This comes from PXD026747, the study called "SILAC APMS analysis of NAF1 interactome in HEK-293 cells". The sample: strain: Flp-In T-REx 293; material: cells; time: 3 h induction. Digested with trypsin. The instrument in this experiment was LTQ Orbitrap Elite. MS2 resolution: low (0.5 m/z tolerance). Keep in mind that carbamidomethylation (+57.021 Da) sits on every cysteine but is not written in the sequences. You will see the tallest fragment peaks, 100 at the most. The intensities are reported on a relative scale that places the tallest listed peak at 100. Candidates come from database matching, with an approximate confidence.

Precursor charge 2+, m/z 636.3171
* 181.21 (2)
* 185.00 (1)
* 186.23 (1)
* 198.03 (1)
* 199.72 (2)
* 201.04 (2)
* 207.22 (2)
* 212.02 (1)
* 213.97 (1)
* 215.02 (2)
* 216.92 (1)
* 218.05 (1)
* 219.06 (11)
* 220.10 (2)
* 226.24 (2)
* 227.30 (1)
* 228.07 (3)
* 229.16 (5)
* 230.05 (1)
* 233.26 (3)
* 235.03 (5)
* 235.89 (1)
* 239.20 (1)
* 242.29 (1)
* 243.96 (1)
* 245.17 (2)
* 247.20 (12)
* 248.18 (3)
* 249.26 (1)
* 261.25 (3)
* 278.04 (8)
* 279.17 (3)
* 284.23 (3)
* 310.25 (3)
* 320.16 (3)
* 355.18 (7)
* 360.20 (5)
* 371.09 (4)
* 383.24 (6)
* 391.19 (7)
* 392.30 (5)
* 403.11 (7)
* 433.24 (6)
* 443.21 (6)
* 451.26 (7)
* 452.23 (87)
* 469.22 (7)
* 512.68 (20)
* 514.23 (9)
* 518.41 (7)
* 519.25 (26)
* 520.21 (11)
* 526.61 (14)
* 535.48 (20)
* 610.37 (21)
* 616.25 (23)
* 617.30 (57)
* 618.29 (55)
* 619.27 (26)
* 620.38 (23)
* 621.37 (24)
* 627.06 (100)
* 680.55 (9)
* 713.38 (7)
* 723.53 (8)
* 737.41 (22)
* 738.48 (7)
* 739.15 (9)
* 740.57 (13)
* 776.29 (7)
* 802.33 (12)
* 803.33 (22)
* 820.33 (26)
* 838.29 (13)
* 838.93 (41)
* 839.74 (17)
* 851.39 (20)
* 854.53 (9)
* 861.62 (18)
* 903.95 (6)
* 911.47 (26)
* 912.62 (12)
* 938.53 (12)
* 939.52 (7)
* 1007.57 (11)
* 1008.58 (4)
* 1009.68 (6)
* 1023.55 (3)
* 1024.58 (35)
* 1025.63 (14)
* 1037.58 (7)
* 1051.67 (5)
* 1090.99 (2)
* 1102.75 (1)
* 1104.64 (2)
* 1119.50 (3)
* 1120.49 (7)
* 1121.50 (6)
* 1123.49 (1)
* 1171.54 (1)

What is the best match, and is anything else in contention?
{"FSWNVWPSSR[+6.0201]": "99%"}

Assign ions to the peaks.
235.03: b2
355.18: y3
403.11: b3-H2O
452.23: y4
519.25: y8(2+)
616.25: b5-H2O
617.30: b5-NH3
621.37: y5-NH3
627.06: p-H2O(2+)
737.41: y6
738.48: y6 iso1
802.33: b6-H2O
803.33: b6-NH3
820.33: b6
851.39: y7
1037.58: y8

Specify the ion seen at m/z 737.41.
m/z 737.41 corresponds to y6, i.e. the last 6 residues (VWPSSR), charge 1+.

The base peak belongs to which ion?
Identity of m/z 627.06: p-H2O(2+) - the whole peptide after loss of water.

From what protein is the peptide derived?
Protein transport protein Sec23A (SEC23A, Q15436), residues 19 to 28; number of other genes with the same peptide: 1.

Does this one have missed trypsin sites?
No, none.